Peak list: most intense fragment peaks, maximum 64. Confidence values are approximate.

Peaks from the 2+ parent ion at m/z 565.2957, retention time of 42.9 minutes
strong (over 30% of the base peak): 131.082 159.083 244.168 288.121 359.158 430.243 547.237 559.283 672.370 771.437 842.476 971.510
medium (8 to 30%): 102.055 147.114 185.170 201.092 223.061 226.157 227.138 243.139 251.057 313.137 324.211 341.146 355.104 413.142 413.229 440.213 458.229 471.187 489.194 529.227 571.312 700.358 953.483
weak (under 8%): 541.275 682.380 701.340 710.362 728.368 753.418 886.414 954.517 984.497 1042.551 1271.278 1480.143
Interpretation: SAEAVLEWPK
Confidence: secure
Mods: none; Share of listed intensity explained: 64%; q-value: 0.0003; Order not fixed by the main ion series: none
Peak identities: {"147.114": "y(1)", "244.168": "y(2)", "430.243": "y(3)", "559.283": "y(4)", "672.370": "y(5)", "771.437": "y(6)", "842.476": "y(7)", "971.510": "y(8)", "1042.551": "y(9)", "288.121": "b(3)", "359.158": "b(4)", "458.229": "b(5)", "571.312": "b(6)", "700.358": "b(7)", "886.414": "b(8)", "226.157": "y(2)-H2O", "227.138": "y(2)-NH3", "541.275": "y(4)-H2O", "753.418": "y(6)-H2O", "413.229": "y(7)-NH3^2", "341.146": "b(4)-H2O", "440.213": "b(5)-H2O", "131.082": "a(2)", "102.055": "imm. E"}

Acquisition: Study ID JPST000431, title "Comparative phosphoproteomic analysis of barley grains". The study asks how abscisic acid signalling through protein phosphorylation changes during after-ripening, when barley seed dormancy is lost. Phosphoproteomes of embryos from barley grains were compared. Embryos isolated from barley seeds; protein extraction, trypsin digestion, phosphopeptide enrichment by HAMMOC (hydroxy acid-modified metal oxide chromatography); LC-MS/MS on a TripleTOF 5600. Proteins were proteolysed with trypsin. The instrument in this experiment was TripleTOF 5600.